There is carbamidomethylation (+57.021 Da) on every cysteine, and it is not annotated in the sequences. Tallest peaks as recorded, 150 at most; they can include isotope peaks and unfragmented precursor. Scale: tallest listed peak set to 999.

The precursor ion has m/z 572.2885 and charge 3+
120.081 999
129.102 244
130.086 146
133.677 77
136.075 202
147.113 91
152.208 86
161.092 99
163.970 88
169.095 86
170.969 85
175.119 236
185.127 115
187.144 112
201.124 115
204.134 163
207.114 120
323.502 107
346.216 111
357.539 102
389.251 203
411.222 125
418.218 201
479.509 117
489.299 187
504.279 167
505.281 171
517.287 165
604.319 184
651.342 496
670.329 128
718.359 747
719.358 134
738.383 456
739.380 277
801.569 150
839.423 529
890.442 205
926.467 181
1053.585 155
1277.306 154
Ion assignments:
175.119 y1 +R
389.251 y3 +IT
504.279 y4 +D
651.342 y5 +F
738.383 y6 +S
839.423 y7 +T
926.467 y8 +S
418.218 b4
517.287 b5 +V
604.319 b6 +S
718.359 b7 +N
120.081 F immonium
719.358 b7 13C
739.380 y6 13C
Best hit: RFGGVSNASTSFDITR
Estimated confidence: 0.50
Other possibilities: RFGGVSNASTSFDLTR - 0.50
Observed mass: 1713.844 Da

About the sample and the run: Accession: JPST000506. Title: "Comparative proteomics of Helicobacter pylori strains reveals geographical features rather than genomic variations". Experimental condition: organism: Helicobacter pylori. enzyme=trypsin.